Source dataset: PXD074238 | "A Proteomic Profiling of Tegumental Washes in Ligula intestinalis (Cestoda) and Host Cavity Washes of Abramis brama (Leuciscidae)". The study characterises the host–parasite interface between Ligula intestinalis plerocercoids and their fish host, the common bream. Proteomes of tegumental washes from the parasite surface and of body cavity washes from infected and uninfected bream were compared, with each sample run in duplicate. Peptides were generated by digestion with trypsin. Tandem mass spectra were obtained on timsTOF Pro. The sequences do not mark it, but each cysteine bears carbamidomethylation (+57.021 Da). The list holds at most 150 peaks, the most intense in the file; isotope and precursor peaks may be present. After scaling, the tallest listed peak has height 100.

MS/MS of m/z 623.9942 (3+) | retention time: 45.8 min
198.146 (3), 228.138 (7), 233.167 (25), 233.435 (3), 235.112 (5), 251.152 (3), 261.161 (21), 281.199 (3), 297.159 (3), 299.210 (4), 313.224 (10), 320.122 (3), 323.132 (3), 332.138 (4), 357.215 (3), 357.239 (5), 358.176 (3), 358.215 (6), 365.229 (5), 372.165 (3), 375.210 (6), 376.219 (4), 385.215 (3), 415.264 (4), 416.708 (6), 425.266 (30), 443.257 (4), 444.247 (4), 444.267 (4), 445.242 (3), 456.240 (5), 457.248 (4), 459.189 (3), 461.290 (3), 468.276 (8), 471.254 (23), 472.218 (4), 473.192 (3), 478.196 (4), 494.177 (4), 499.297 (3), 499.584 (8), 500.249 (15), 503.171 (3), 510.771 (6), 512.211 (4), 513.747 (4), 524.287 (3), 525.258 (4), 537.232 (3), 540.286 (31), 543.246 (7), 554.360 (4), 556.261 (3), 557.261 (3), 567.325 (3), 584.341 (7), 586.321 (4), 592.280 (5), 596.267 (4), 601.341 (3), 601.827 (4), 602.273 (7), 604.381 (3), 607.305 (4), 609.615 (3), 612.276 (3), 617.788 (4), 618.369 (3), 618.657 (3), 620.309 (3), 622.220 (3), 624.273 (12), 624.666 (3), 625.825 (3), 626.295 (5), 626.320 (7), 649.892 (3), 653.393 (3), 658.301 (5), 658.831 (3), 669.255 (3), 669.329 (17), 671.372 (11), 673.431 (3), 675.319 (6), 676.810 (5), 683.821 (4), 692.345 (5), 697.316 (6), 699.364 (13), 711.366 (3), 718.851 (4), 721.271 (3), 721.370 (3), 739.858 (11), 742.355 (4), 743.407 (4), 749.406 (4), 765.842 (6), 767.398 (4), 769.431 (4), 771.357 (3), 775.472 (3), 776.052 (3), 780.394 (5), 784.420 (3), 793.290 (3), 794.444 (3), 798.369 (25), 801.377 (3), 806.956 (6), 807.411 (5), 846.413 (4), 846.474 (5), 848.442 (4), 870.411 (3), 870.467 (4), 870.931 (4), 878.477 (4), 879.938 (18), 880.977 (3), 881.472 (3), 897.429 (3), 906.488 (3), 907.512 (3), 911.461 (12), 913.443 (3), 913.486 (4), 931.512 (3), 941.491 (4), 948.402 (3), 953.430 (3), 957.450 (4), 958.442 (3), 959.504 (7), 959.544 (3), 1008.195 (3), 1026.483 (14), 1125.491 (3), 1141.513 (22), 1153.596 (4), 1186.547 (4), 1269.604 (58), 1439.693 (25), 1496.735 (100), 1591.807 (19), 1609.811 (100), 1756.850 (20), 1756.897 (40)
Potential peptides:
1) IFIGGLKDDIEEDHLR	confident, 99%
Formula: C83H132N22O27
Error: -1.3 ppm
Explained intensity: 53%
Ions assigned: a2 (233.167) | internal HL (251.152) | b2 (261.161) | internal GLK (299.210) | internal LKD (357.215) | b7 2+ (365.229) | y3 (425.266) | y7 2+ (456.240) | b9-H2O 2+ (471.254) | y13 3+ (499.584) | y8 2+ (513.747) | y4 (540.286) | y10-H2O 2+ (626.295) | y5 (669.329) | y12-H2O 2+ (711.366) | y13-H2O 2+ (739.858) | y6 (798.369) | b15 2+ (848.442) | y7 (911.461) | b9-H2O (941.491) | b9 (959.504) | y8 (1026.483) | y9 (1141.513) | y10 (1269.604) | y12 (1439.693) | y13 (1496.735) | y14-H2O (1591.807) | y14 (1609.811) | y15 (1756.897)